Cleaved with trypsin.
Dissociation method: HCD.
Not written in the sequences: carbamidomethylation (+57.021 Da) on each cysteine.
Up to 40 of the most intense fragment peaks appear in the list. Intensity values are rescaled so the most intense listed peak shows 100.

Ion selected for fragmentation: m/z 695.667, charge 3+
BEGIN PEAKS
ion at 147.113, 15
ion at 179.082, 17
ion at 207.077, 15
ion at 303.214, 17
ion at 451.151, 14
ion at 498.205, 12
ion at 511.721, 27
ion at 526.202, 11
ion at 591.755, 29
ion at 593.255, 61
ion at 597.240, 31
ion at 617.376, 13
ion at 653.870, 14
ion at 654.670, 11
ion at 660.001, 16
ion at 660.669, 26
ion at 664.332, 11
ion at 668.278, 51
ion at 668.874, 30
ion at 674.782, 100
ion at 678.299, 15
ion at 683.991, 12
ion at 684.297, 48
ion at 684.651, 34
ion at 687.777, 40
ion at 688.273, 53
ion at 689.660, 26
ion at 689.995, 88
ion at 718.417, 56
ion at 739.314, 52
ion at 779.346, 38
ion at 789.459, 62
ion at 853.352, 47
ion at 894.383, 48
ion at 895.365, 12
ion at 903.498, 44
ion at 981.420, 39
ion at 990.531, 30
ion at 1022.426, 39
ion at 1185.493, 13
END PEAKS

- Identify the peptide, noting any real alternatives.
  (-17.03)-QYNHAAANQNSNATSNIRK - 99%

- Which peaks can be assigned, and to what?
  147.11 (y1), 303.21 (y2), 526.20 (b4), 591.76 (b11++), 597.24 (b5), 617.38 (y5), 668.28 (b6), 684.30 (b13++), 689.66 (precursor-H2O+++), 690.00 (precursor-NH3+++), 718.42 (y6), 739.31 (b7), 789.46 (y7), 853.35 (b8), 903.50 (y8), 981.42 (b9), 990.53 (y9)

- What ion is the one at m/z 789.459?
  That's y7 at m/z 789.459, in other words the last 7 residues (ATSNIRK), charge 1+.

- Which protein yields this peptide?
  USP6 N-terminal-like protein (USP6NL, Q92738), residues 463 to 481.

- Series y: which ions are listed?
  y1, y2, y5, y6, y7, y8 and y9.